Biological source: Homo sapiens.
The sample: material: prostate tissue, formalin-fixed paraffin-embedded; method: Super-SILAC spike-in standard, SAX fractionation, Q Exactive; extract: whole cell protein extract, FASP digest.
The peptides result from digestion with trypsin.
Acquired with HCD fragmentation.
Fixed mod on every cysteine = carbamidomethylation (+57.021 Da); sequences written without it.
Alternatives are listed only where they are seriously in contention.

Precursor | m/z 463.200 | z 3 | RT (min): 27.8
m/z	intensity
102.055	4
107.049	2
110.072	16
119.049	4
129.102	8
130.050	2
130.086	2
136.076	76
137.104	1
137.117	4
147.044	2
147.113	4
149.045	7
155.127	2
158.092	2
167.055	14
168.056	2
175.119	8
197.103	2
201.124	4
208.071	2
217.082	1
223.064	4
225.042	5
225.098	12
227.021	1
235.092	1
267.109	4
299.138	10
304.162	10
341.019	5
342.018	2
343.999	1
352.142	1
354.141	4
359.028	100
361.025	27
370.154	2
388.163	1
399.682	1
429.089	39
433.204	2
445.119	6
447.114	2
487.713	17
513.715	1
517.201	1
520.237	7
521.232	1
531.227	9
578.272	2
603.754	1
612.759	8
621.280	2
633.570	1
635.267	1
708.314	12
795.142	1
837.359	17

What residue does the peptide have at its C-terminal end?
Arginine [R].

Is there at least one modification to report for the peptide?
No, none to report.

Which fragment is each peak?
175.12 y(1) +R
304.16 y(2) +E
433.20 y(3) +E
520.24 y(4) +S
621.28 y(5) +T
708.31 y(6) +S
837.36 y(7) +E
487.71 y(8)++ +H
531.23 y(9)++ +S
612.76 y(10)++ +Y
158.09 y(1)-NH3
603.75 y(10)-H2O++
267.11 b(4)-H2O++
299.14 a(2)
197.10 int(SH-CO)
217.08 int(ES)
225.10 int(SH)
354.14 int(SHE)
370.15 int(YSH-H2O)
388.16 int(YSH)
517.20 int(YSHE)
102.06 E immonium
110.07 H immonium
136.08 Y immonium

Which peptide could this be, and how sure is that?
YYSHESTSEER
Estimated confidence: 0.90

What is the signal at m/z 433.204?
Peak at m/z 433.204, assigned y(3): the last 3 residues (EER), charge 1+.

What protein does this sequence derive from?
TBC1 domain family member 16 (TBC1D16, Q8TBP0), residues 441 to 451.

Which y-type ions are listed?
y1, y2, y3, y4, y5, y6, y7, y8, y9 and y10.

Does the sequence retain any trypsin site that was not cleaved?
Missed cleavages: none.